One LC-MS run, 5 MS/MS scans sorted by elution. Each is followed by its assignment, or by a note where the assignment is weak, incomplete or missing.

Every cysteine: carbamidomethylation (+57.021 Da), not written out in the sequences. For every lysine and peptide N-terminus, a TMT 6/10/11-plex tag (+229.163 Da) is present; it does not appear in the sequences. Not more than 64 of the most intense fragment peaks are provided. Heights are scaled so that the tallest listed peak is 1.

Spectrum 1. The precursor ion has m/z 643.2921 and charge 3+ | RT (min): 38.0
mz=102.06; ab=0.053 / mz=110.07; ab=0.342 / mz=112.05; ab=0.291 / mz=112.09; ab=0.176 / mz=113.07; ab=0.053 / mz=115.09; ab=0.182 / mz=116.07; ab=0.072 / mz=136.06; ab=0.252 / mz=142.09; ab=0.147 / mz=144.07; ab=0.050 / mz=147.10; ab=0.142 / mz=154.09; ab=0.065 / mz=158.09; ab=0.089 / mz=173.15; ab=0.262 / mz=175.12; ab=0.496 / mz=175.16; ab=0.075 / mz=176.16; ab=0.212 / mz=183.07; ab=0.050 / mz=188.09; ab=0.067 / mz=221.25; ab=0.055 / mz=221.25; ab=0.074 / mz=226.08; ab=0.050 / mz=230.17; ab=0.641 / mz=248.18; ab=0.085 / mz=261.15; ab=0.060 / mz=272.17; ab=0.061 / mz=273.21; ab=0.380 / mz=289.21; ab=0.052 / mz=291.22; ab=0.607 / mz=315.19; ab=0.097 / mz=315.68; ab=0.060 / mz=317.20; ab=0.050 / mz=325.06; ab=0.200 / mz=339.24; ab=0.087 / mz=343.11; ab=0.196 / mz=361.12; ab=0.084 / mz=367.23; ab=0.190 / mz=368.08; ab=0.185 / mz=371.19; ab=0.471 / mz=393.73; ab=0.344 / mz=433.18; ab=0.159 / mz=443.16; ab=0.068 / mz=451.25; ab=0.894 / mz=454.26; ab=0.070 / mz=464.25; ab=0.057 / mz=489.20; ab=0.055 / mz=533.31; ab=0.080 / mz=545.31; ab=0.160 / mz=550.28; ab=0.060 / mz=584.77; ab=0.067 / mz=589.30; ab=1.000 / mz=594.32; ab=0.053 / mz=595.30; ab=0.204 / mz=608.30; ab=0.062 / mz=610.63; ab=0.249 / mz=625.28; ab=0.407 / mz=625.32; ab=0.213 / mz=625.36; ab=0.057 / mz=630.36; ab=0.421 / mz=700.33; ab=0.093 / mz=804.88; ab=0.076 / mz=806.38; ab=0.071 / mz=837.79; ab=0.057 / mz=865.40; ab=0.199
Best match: HSS[+79.9663]GSM[+15.9949]DDRPSISAR
How sure: moderate, 65%
Competing matches: HSSGS[+79.9663]M[+15.9949]DDRPSISAR, very low, 25%; HS[+79.9663]SGSM[+15.9949]DDRPSISAR, very low, 10%
The doubt is over which residue is modified.
Peak assignments (best match):
mz=102.06; ab=0.053; ion=? / mz=110.07; ab=0.342; ion=immonium H / mz=112.05; ab=0.291; ion=? / mz=112.09; ab=0.176; ion=immonium R-NH3 / mz=113.07; ab=0.053; ion=? / mz=115.09; ab=0.182; ion=? / mz=116.07; ab=0.072; ion=? / mz=136.06; ab=0.252; ion=? / mz=142.09; ab=0.147; ion=? / mz=144.07; ab=0.050; ion=? / mz=147.10; ab=0.142; ion=? / mz=154.09; ab=0.065; ion=? / mz=158.09; ab=0.089; ion=y1-NH3 / mz=173.15; ab=0.262; ion=? / mz=175.12; ab=0.496; ion=y1 / mz=175.16; ab=0.075; ion=? / mz=176.16; ab=0.212; ion=? / mz=183.07; ab=0.050; ion=? / mz=188.09; ab=0.067; ion=? / mz=221.25; ab=0.055; ion=? / mz=221.25; ab=0.074; ion=? / mz=226.08; ab=0.050; ion=? / mz=230.17; ab=0.641; ion=whole tag / mz=248.18; ab=0.085; ion=? / mz=261.15; ab=0.060; ion=? / mz=272.17; ab=0.061; ion=? / mz=273.21; ab=0.380; ion=? / mz=289.21; ab=0.052; ion=? / mz=291.22; ab=0.607; ion=? / mz=315.19; ab=0.097; ion=? / mz=315.68; ab=0.060; ion=y6++ / mz=317.20; ab=0.050; ion=? / mz=325.06; ab=0.200; ion=? / mz=339.24; ab=0.087; ion=a1 / mz=343.11; ab=0.196; ion=? / mz=361.12; ab=0.084; ion=? / mz=367.23; ab=0.190; ion=b1 / mz=368.08; ab=0.185; ion=? / mz=371.19; ab=0.471; ion=? / mz=393.73; ab=0.344; ion=y7++ / mz=433.18; ab=0.159; ion=? / mz=443.16; ab=0.068; ion=? / mz=451.25; ab=0.894; ion=y8++ / mz=454.26; ab=0.070; ion=b2 / mz=464.25; ab=0.057; ion=? / mz=489.20; ab=0.055; ion=? / mz=533.31; ab=0.080; ion=y5 / mz=545.31; ab=0.160; ion=? / mz=550.28; ab=0.060; ion=? / mz=584.77; ab=0.067; ion=? / mz=589.30; ab=1.000; ion=? / mz=594.32; ab=0.053; ion=? / mz=595.30; ab=0.204; ion=? / mz=608.30; ab=0.062; ion=? / mz=610.63; ab=0.249; ion=p-H3PO4+++ / mz=625.28; ab=0.407; ion=? / mz=625.32; ab=0.213; ion=? / mz=625.36; ab=0.057; ion=? / mz=630.36; ab=0.421; ion=y6 / mz=700.33; ab=0.093; ion=? / mz=804.88; ab=0.076; ion=? / mz=806.38; ab=0.071; ion=? / mz=837.79; ab=0.057; ion=? / mz=865.40; ab=0.199; ion=?

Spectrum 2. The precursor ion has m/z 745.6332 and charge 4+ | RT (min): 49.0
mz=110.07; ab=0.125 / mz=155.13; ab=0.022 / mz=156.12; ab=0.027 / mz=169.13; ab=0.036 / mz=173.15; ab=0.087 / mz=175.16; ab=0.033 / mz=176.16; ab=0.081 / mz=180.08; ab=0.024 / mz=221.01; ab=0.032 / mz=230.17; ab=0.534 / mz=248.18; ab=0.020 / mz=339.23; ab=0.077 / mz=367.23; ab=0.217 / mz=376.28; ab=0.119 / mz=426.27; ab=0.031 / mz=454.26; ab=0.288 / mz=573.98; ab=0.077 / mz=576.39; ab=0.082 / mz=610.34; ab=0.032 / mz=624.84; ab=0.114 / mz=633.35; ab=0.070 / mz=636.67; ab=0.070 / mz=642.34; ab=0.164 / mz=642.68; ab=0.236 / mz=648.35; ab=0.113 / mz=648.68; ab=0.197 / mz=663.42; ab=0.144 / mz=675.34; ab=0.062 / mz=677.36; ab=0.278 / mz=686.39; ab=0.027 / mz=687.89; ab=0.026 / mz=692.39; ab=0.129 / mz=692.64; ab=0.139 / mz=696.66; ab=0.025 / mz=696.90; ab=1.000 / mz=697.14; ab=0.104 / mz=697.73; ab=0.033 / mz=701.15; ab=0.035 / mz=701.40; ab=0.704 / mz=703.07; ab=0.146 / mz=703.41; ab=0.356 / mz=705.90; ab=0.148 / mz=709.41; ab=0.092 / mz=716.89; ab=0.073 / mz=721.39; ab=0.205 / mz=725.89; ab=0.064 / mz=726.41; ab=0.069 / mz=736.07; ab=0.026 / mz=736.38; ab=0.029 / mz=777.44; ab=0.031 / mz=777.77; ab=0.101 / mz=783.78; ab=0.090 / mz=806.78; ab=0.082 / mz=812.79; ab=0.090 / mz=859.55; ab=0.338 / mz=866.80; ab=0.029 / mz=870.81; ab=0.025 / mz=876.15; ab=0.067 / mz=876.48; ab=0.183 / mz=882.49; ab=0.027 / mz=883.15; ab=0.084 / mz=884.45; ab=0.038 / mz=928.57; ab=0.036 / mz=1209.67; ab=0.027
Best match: HSPGS[+79.9663]PSTKNERHS[+79.9663]PVSSLK
How sure: moderate, 65%
Competing matches: HSPGSPS[+79.9663]TKNERHS[+79.9663]PVSSLK, very low, 5%; HSPGS[+79.9663]PS[+79.9663]TKNERHSPVSSLK, very low, 5%; HSPGSPST[+79.9663]KNERHS[+79.9663]PVSSLK, very low, 5%
The doubt is over which residue is modified.
Peak assignments (best match):
mz=110.07; ab=0.125; ion=immonium H / mz=155.13; ab=0.022; ion=? / mz=156.12; ab=0.027; ion=? / mz=169.13; ab=0.036; ion=? / mz=173.15; ab=0.087; ion=? / mz=175.16; ab=0.033; ion=? / mz=176.16; ab=0.081; ion=? / mz=180.08; ab=0.024; ion=? / mz=221.01; ab=0.032; ion=? / mz=230.17; ab=0.534; ion=whole tag / mz=248.18; ab=0.020; ion=? / mz=339.23; ab=0.077; ion=a1 / mz=367.23; ab=0.217; ion=b1 / mz=376.28; ab=0.119; ion=y1 / mz=426.27; ab=0.031; ion=a2 / mz=454.26; ab=0.288; ion=b2 / mz=573.98; ab=0.077; ion=? / mz=576.39; ab=0.082; ion=y3 / mz=610.34; ab=0.032; ion=? / mz=624.84; ab=0.114; ion=? / mz=633.35; ab=0.070; ion=? / mz=636.67; ab=0.070; ion=? / mz=642.34; ab=0.164; ion=? / mz=642.68; ab=0.236; ion=? / mz=648.35; ab=0.113; ion=? / mz=648.68; ab=0.197; ion=? / mz=663.42; ab=0.144; ion=y4 / mz=675.34; ab=0.062; ion=? / mz=677.36; ab=0.278; ion=b5-H3PO4 / mz=686.39; ab=0.027; ion=? / mz=687.89; ab=0.026; ion=? / mz=692.39; ab=0.129; ion=? / mz=692.64; ab=0.139; ion=? / mz=696.66; ab=0.025; ion=? / mz=696.90; ab=1.000; ion=? / mz=697.14; ab=0.104; ion=? / mz=697.73; ab=0.033; ion=? / mz=701.15; ab=0.035; ion=? / mz=701.40; ab=0.704; ion=? / mz=703.07; ab=0.146; ion=? / mz=703.41; ab=0.356; ion=? / mz=705.90; ab=0.148; ion=? / mz=709.41; ab=0.092; ion=? / mz=716.89; ab=0.073; ion=? / mz=721.39; ab=0.205; ion=? / mz=725.89; ab=0.064; ion=? / mz=726.41; ab=0.069; ion=? / mz=736.07; ab=0.026; ion=? / mz=736.38; ab=0.029; ion=? / mz=777.44; ab=0.031; ion=? / mz=777.77; ab=0.101; ion=? / mz=783.78; ab=0.090; ion=? / mz=806.78; ab=0.082; ion=? / mz=812.79; ab=0.090; ion=? / mz=859.55; ab=0.338; ion=y6 / mz=866.80; ab=0.029; ion=? / mz=870.81; ab=0.025; ion=? / mz=876.15; ab=0.067; ion=? / mz=876.48; ab=0.183; ion=? / mz=882.49; ab=0.027; ion=? / mz=883.15; ab=0.084; ion=? / mz=884.45; ab=0.038; ion=? / mz=928.57; ab=0.036; ion=y7-H3PO4 / mz=1209.67; ab=0.027; ion=?

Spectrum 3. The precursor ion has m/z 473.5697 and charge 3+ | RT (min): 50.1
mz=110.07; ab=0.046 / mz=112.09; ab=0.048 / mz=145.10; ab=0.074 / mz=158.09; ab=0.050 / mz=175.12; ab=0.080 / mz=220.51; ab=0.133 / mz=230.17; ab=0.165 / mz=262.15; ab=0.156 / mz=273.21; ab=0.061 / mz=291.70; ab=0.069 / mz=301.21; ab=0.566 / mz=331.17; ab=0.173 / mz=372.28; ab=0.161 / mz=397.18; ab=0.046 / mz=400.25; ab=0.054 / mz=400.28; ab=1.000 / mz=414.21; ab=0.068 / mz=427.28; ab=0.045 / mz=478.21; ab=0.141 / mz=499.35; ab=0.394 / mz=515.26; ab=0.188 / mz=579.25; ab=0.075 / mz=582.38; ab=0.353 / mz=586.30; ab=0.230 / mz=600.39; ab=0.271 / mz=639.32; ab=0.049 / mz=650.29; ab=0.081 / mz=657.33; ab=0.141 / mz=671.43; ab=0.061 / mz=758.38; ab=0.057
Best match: AVVTAATM[+15.9949]S[+79.9663]SR
How sure: high, 85%
Competing matches: AVVTAATM[+15.9949]SS[+79.9663]R, very low, 15%
The doubt is over which residue is modified.
Peak assignments (best match):
mz=110.07; ab=0.046; ion=? / mz=112.09; ab=0.048; ion=immonium R-NH3 / mz=145.10; ab=0.074; ion=? / mz=158.09; ab=0.050; ion=y1-NH3 / mz=175.12; ab=0.080; ion=y1 / mz=220.51; ab=0.133; ion=? / mz=230.17; ab=0.165; ion=whole tag / mz=262.15; ab=0.156; ion=y2 / mz=273.21; ab=0.061; ion=a1 / mz=291.70; ab=0.069; ion=? / mz=301.21; ab=0.566; ion=b1 / mz=331.17; ab=0.173; ion=y3-H3PO4 / mz=372.28; ab=0.161; ion=a2 / mz=397.18; ab=0.046; ion=? / mz=400.25; ab=0.054; ion=? / mz=400.28; ab=1.000; ion=b2 / mz=414.21; ab=0.068; ion=? / mz=427.28; ab=0.045; ion=? / mz=478.21; ab=0.141; ion=y4-H3PO4 / mz=499.35; ab=0.394; ion=b3 / mz=515.26; ab=0.188; ion=? / mz=579.25; ab=0.075; ion=y5-H3PO4 / mz=582.38; ab=0.353; ion=b4-H2O / mz=586.30; ab=0.230; ion=? / mz=600.39; ab=0.271; ion=b4 / mz=639.32; ab=0.049; ion=? / mz=650.29; ab=0.081; ion=y6-H3PO4 / mz=657.33; ab=0.141; ion=? / mz=671.43; ab=0.061; ion=b5 / mz=758.38; ab=0.057; ion=?

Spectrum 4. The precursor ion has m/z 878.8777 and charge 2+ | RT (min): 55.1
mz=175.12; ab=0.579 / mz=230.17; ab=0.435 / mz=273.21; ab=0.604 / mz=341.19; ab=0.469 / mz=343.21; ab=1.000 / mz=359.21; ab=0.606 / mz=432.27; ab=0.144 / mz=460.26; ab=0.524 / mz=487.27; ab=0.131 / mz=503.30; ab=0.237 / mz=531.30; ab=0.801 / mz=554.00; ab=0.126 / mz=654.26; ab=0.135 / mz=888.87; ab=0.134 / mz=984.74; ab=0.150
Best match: ETAPTSTYS[+79.9663]S[+79.9663]PAR
How sure: very low, 15%
Competing matches: ETAPTS[+79.9663]TYSS[+79.9663]PAR, very low, 15%; ETAPTSTY[+79.9663]SS[+79.9663]PAR, very low, 15%; ETAPT[+79.9663]STYSS[+79.9663]PAR, very low, 15%
The doubt is over which residue is modified.
Peak assignments (best match):
mz=175.12; ab=0.579; ion=y1 / mz=230.17; ab=0.435; ion=whole tag / mz=273.21; ab=0.604; ion=? / mz=341.19; ab=0.469; ion=? / mz=343.21; ab=1.000; ion=y3 / mz=359.21; ab=0.606; ion=b1 / mz=432.27; ab=0.144; ion=a2 / mz=460.26; ab=0.524; ion=b2 / mz=487.27; ab=0.131; ion=? / mz=503.30; ab=0.237; ion=a3 / mz=531.30; ab=0.801; ion=b3 / mz=554.00; ab=0.126; ion=? / mz=654.26; ab=0.135; ion=? / mz=888.87; ab=0.134; ion=? / mz=984.74; ab=0.150; ion=?

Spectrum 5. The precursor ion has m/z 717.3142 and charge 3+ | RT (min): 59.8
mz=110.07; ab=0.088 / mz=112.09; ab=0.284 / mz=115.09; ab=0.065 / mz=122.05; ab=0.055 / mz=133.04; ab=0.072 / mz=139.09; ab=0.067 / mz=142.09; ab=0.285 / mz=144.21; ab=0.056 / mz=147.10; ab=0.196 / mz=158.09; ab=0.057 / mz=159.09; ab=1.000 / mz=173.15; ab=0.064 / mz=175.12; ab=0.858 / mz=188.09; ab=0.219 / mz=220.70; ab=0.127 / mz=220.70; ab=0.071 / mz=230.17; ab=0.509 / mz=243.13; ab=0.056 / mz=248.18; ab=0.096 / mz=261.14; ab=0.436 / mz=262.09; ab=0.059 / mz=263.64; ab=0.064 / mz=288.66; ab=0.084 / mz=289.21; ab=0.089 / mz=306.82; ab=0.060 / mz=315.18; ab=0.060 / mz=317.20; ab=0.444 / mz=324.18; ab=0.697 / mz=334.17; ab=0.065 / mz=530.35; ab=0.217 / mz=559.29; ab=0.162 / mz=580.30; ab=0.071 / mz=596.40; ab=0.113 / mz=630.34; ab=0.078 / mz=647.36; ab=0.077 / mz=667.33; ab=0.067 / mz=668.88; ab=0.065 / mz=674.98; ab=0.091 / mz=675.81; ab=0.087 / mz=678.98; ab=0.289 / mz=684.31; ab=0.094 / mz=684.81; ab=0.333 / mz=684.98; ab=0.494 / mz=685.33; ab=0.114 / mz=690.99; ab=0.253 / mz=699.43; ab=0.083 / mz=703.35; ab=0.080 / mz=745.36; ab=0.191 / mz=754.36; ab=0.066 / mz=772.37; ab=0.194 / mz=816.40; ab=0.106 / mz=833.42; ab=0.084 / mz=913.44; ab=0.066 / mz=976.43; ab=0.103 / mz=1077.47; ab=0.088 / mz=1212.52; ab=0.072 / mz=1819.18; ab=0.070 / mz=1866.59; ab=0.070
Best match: SPS[+79.9663]SDSWTCADASTGRR
How sure: very low, 30%
Competing matches: SPSSDS[+79.9663]WTCADASTGRR, very low, 30%; SPSS[+79.9663]DSWTCADASTGRR, very low, 25%
The doubt is over which residue is modified.
Peak assignments (best match):
mz=110.07; ab=0.088; ion=? / mz=112.09; ab=0.284; ion=immonium R-NH3 / mz=115.09; ab=0.065; ion=? / mz=122.05; ab=0.055; ion=? / mz=133.04; ab=0.072; ion=immonium C(cam) / mz=139.09; ab=0.067; ion=? / mz=142.09; ab=0.285; ion=? / mz=144.21; ab=0.056; ion=? / mz=147.10; ab=0.196; ion=? / mz=158.09; ab=0.057; ion=y1-NH3 / mz=159.09; ab=1.000; ion=immonium W / mz=173.15; ab=0.064; ion=? / mz=175.12; ab=0.858; ion=y1 / mz=188.09; ab=0.219; ion=? / mz=220.70; ab=0.127; ion=? / mz=220.70; ab=0.071; ion=? / mz=230.17; ab=0.509; ion=whole tag / mz=243.13; ab=0.056; ion=? / mz=248.18; ab=0.096; ion=? / mz=261.14; ab=0.436; ion=? / mz=262.09; ab=0.059; ion=int(TC) / mz=263.64; ab=0.064; ion=? / mz=288.66; ab=0.084; ion=y5++ / mz=289.21; ab=0.089; ion=a1 / mz=306.82; ab=0.060; ion=? / mz=315.18; ab=0.060; ion=y6-H2O++ / mz=317.20; ab=0.444; ion=b1 / mz=324.18; ab=0.697; ion=y6++ / mz=334.17; ab=0.065; ion=? / mz=530.35; ab=0.217; ion=? / mz=559.29; ab=0.162; ion=y5-NH3 / mz=580.30; ab=0.071; ion=? / mz=596.40; ab=0.113; ion=? / mz=630.34; ab=0.078; ion=y6-NH3 / mz=647.36; ab=0.077; ion=y6 / mz=667.33; ab=0.067; ion=? / mz=668.88; ab=0.065; ion=? / mz=674.98; ab=0.091; ion=? / mz=675.81; ab=0.087; ion=? / mz=678.98; ab=0.289; ion=? / mz=684.31; ab=0.094; ion=y12++ / mz=684.81; ab=0.333; ion=? / mz=684.98; ab=0.494; ion=? / mz=685.33; ab=0.114; ion=b5-H3PO4 / mz=690.99; ab=0.253; ion=? / mz=699.43; ab=0.083; ion=? / mz=703.35; ab=0.080; ion=? / mz=745.36; ab=0.191; ion=y7-NH3 / mz=754.36; ab=0.066; ion=? / mz=772.37; ab=0.194; ion=b6-H3PO4 / mz=816.40; ab=0.106; ion=y8-NH3 / mz=833.42; ab=0.084; ion=y8 / mz=913.44; ab=0.066; ion=? / mz=976.43; ab=0.103; ion=y9-NH3 / mz=1077.47; ab=0.088; ion=y10-NH3 / mz=1212.52; ab=0.072; ion=? / mz=1819.18; ab=0.070; ion=? / mz=1866.59; ab=0.070; ion=?

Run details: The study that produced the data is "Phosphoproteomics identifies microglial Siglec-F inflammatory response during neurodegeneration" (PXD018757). Material from Mus musculus was analysed. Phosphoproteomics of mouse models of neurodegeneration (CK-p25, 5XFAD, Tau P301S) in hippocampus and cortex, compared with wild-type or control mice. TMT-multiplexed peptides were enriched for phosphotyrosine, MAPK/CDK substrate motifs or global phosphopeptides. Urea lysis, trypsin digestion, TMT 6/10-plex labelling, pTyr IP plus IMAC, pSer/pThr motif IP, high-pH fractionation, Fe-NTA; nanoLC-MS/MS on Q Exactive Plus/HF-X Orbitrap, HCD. Experimental condition: method: TMT labelled, phosphopeptide enrichment, LC-MS/MS. The proteins were cleaved with trypsin. For these spectra the fragmentation method was HCD.